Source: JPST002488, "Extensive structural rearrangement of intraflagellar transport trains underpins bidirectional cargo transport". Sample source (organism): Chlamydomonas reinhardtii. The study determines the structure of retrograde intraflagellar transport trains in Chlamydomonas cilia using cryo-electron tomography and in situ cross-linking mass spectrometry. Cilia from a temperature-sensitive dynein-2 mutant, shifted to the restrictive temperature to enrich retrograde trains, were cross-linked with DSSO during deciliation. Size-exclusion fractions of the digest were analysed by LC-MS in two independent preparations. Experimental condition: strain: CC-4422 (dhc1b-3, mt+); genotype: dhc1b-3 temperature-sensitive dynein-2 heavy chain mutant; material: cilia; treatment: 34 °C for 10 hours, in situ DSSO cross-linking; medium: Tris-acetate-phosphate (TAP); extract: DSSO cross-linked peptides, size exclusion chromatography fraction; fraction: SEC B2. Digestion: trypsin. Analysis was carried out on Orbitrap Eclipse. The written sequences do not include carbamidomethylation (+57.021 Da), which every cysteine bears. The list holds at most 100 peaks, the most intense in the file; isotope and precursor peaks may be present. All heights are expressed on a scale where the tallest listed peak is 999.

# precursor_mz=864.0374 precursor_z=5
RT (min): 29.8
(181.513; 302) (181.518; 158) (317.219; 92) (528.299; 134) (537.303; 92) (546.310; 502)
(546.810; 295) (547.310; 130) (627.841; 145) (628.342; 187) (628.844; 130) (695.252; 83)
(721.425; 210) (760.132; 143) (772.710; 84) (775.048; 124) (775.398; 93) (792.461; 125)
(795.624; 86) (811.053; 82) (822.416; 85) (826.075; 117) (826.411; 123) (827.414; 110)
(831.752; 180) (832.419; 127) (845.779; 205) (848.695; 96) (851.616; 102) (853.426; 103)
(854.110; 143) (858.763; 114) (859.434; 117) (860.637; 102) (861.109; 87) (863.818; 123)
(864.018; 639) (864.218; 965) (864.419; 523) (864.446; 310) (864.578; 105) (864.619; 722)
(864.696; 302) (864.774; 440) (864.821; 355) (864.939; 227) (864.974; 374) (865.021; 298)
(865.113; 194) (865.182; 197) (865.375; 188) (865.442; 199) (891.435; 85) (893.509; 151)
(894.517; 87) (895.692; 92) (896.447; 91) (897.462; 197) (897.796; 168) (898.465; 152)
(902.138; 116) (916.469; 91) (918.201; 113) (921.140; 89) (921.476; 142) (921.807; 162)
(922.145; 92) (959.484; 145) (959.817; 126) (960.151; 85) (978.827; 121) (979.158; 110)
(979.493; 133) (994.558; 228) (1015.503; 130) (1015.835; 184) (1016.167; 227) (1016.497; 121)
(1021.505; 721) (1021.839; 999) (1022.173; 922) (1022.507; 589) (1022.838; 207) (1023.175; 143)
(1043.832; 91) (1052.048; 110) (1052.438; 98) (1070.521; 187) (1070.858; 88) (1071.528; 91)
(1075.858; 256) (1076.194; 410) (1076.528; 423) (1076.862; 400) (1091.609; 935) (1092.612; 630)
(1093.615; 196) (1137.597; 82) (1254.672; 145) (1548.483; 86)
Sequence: QTVKNEEYLCHVHVKDNGVAGIVVADGEYPTTAAFSVIGK
ID confidence: 0.90
Next best: n/a
Theoretical neutral mass: 4315.1583 Da; Error: -1.8 ppm; Bonds covered: 10 of 39; Protein's organism: Chlamydomonas reinhardtii; Precursor neutral mass: 4315.151 Da
Assigned peaks: y3 (317.219), y7 (721.425), y8 (792.461), y9 (893.509), y10 (994.558), y11 (1091.609), y11(2+) (546.310), y12 (1254.672), y12(2+) (627.841), b24(3+) (897.462), b25(3+) (921.140), b26(3+) (959.484), b28(3+) (1021.505), b29(3+) (1075.858), y11-H2O(2+) (537.303), prec-NH3(5+) (860.637), y11(2+) isotope (546.810), y11(2+) 2nd isotope (547.310), y12(2+) isotope (628.342), y12(2+) 2nd isotope (628.844), y9 isotope (894.517), b24(3+) isotope (897.796), b25(3+) isotope (921.476), b25(3+) 2nd isotope (921.807), b25(3+) 3rd isotope (922.145), b26(3+) isotope (959.817), b26(3+) 2nd isotope (960.151), b28(3+) isotope (1021.839), b28(3+) 2nd isotope (1022.173), b28(3+) 3rd isotope (1022.507), b29(3+) isotope (1076.194), b29(3+) 2nd isotope (1076.528), b29(3+) 3rd isotope (1076.862), y11 isotope (1092.612), y11 2nd isotope (1093.615)